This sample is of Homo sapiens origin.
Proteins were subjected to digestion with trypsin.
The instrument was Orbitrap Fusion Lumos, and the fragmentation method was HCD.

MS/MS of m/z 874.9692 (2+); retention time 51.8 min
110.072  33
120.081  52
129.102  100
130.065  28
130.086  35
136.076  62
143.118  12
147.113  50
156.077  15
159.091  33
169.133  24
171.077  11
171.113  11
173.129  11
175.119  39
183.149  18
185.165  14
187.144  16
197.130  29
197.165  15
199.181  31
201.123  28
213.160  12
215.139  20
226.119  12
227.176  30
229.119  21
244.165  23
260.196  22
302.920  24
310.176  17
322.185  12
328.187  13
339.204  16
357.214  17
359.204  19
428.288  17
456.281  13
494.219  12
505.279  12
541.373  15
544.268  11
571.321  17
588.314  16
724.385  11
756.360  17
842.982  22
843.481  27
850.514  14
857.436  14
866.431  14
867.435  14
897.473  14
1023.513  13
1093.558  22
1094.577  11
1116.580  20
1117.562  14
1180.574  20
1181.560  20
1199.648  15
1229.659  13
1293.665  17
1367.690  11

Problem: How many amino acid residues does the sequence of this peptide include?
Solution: 15 residues.

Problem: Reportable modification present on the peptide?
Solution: Yes, report oxidation on M11.

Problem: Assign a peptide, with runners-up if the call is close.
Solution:
  KLDVLSNDLVM(ox)NMLK (confidence 98%)

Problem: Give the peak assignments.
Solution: y1 at 147.113; y2 at 260.196; y4 at 505.279; y9 at 1093.558; y10 at 1180.574; y11 at 1293.665; b3 at 357.214; b4 at 456.281; y1-H2O at 129.102; y1-NH3 at 130.086; y5-CH4SO at 588.314; y10-CH4SO at 1116.580; y11-CH4SO at 1229.659; b3-H2O at 339.204; a4 at 428.288

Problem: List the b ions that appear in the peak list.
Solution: b3 and b4.